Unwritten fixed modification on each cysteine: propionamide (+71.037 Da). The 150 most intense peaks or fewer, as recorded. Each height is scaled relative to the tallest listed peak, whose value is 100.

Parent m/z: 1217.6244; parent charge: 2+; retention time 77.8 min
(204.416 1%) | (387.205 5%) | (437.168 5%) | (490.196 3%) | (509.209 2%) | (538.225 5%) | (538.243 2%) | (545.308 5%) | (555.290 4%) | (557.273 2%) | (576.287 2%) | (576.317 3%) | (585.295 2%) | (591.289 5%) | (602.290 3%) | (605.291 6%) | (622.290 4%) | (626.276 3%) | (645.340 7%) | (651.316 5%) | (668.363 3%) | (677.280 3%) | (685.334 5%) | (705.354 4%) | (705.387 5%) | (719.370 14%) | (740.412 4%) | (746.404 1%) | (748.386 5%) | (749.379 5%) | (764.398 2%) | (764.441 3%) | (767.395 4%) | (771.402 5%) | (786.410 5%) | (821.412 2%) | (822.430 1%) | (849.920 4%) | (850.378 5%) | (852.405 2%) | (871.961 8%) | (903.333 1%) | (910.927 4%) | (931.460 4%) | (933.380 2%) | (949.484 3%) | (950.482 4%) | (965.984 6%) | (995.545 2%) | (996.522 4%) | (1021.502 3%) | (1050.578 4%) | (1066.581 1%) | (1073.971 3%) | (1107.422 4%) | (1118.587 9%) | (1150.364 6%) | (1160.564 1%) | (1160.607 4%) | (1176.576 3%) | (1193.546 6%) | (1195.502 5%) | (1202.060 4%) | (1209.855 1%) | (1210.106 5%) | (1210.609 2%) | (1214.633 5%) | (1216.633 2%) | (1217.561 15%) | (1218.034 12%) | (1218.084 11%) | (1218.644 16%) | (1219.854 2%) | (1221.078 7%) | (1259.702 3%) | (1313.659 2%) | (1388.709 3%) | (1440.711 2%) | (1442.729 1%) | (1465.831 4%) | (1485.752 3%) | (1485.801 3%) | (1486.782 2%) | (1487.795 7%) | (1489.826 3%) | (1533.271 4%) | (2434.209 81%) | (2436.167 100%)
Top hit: SICYLLGQPEPPAPGTALPAPDR
Confidence: probable
Calculated monoisotopic mass: 2433.2362 Da | Mass error: -0.8 ppm | Intensity explained: 8% | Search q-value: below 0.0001 | Protein match: E3 ubiquitin-protein ligase RNF123 (RNF123, Q5XPI4) | Measured neutral mass: 2433.234 Da | Stretches of unproven order: S1-Y4, E10-A13, P14-A17, P19-A20, P21-R23
Ions assigned: y3 (387.205), b4 (538.225), y5 (555.290), b5 (651.316), y6 (668.363), b6-H2O (746.404), b6 (764.398), b7 (821.412), y8-H2O (822.430), b8-H2O (931.460), b8 (949.484), y14 (1388.709), b13 (1440.711), y15 (1485.752)

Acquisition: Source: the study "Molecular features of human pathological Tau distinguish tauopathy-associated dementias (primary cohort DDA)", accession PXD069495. The sample is from Homo sapiens. Cleavage enzyme: trypsin. Spectra were acquired on timsTOF Pro.